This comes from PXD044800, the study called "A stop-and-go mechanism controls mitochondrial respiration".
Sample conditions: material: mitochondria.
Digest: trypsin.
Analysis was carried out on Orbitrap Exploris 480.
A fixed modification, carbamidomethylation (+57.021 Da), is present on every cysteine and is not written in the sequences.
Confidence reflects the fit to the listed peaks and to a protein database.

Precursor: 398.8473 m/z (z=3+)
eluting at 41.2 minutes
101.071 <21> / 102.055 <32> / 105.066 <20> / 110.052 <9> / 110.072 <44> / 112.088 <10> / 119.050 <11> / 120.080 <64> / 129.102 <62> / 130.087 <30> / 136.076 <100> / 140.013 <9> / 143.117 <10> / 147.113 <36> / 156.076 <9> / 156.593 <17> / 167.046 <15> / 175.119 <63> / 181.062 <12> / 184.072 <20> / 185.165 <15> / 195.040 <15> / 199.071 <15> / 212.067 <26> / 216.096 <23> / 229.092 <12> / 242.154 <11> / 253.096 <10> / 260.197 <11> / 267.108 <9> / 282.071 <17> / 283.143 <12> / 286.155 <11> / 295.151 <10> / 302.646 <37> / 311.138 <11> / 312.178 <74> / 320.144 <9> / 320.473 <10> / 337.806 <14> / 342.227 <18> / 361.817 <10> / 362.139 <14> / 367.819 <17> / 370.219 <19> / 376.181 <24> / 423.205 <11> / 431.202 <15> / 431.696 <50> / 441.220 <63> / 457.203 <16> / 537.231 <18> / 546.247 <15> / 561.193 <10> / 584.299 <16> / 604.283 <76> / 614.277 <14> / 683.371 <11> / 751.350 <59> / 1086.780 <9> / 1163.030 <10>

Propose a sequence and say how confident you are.
NNSQFYEHR
Probability: 0.99

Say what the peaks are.
immonium Q (101.071), immonium E (102.055), immonium H (110.072), immonium R-NH3 (112.088), immonium F (120.080), immonium Y (136.076), y(2)²⁺ (156.593), y(1) (175.119), b(2)-NH3 (212.067), SQ internal (216.096), b(2) (229.092), EH internal (267.108), FY-CO internal (283.143), y(2)-NH3 (295.151), y(4)²⁺ (302.646), FY internal (311.138), y(2) (312.178), y(5)²⁺ (376.181), y(3)-H2O (423.205), y(6)-H2O²⁺ (431.202), y(6)-NH3²⁺ (431.696), y(3) (441.220), y(4) (604.283), y(5) (751.350)

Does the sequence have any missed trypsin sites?
No, none.

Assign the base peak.
Assignment for m/z 136.076: immonium Y, i.e. the immonium ion of tyrosine.

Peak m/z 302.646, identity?
m/z 302.646 = y(4)²⁺; the last 4 residues (YEHR), charge 2+.

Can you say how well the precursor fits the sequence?
The m/z calculates to 398.8477, so the error is -1.1 ppm.